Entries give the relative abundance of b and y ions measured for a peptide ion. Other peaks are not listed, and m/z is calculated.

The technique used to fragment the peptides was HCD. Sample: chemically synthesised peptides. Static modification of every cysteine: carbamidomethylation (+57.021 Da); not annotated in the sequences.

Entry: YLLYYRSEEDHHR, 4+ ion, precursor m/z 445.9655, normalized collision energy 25
502.236 = 1.00 (y11³⁺)
696.308 = 0.47 (y10²⁺)
614.776 = 0.23 (y9²⁺)
539.930 = 0.18 (y12³⁺)
464.541 = 0.16 (y10³⁺)
277.155 = 0.13 (b2)
225.122 = 0.10 (y3²⁺)
752.850 = 0.08 (y11²⁺)
175.119 = 0.06 (y1)
312.178 = 0.05 (y2)
449.237 = 0.05 (y3)
282.635 = 0.04 (y4²⁺)
410.187 = 0.03 (y9³⁺)
533.245 = 0.01 (y8²⁺)
564.264 = 0.01 (y4)

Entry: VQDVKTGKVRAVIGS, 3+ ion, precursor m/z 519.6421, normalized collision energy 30
665.396 = 1.00 (y13²⁺)
729.425 = 0.45 (y14²⁺)
697.928 = 0.40 (b13²⁺)
641.385 = 0.32 (b12²⁺)
726.438 = 0.27 (b14²⁺)
228.134 = 0.21 (b2)
106.050 = 0.18 (y1)
607.883 = 0.18 (y12²⁺)
163.071 = 0.17 (y2)
343.161 = 0.14 (b3)
558.348 = 0.14 (y11²⁺)
987.595 = 0.09 (y10)
591.851 = 0.07 (b11²⁺)
701.430 = 0.06 (y7)
886.547 = 0.05 (y9)
276.155 = 0.03 (y3)
442.230 = 0.03 (b4)
602.362 = 0.03 (y6)
494.301 = 0.02 (y10²⁺)
556.333 = 0.02 (b10²⁺)
829.525 = 0.02 (y8)
446.261 = 0.01 (y5)
671.372 = 0.01 (b6)

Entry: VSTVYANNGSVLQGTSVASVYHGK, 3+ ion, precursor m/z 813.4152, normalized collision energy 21
1026.511 = 1.00 (y20²⁺)
944.979 = 0.49 (y19²⁺)
909.461 = 0.28 (y18²⁺)
1076.045 = 0.14 (y21²⁺)
795.418 = 0.11 (y16²⁺)
1126.569 = 0.11 (y22²⁺)
387.224 = 0.10 (b4)
761.394 = 0.08 (y7)
288.155 = 0.07 (b3)
187.108 = 0.06 (b2)
550.287 = 0.06 (b5)
852.439 = 0.06 (y17²⁺)
1105.564 = 0.06 (y11)
603.325 = 0.05 (y5)
947.495 = 0.05 (y9)
1170.085 = 0.05 (y23²⁺)
504.257 = 0.04 (y4)
621.324 = 0.04 (b6)
690.357 = 0.04 (y6)
673.857 = 0.03 (y13²⁺)
1233.622 = 0.03 (y12)
204.134 = 0.02 (y2)
553.285 = 0.02 (y11²⁺)
766.907 = 0.02 (y15²⁺)
860.462 = 0.02 (y8)
1346.706 = 0.02 (y13)